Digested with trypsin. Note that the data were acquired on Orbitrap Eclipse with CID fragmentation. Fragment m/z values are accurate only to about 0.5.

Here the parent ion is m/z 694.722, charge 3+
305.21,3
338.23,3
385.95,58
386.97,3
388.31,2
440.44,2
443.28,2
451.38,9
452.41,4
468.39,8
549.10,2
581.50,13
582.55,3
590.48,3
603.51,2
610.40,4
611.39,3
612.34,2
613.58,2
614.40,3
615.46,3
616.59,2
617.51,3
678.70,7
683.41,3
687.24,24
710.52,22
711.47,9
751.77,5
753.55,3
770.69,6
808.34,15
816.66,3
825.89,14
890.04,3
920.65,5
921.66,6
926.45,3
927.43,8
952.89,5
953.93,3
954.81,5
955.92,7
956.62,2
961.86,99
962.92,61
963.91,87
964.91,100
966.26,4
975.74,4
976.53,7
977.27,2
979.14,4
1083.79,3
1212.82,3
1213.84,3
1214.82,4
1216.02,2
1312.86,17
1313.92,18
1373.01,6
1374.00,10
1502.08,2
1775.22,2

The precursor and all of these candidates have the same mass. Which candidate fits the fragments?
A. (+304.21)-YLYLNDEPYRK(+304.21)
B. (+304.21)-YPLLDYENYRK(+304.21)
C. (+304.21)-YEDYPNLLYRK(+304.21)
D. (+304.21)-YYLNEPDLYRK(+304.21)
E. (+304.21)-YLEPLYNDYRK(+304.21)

E
A count of matched b and y ions gives 12 for A, 8 for B, 7 for C, 7 for D and 16 for E.

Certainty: 99%
Peak assignments: y1 = 451.38, y3 = 770.69, y3 2+ = 385.95, y8 = 1373.01, y8 2+ = 687.24, y9 = 1502.08, y9 2+ = 751.77, y10 2+ = 808.34, b1 = 468.39, b2 = 581.50, b3 = 710.52, b5 = 920.65, b6 = 1083.79, b8 = 1312.86, b10 2+ = 816.66, y3-NH3 = 753.55, a1 = 440.44, b2 iso1 = 582.55, b3 iso1 = 711.47, b8 iso1 = 1313.92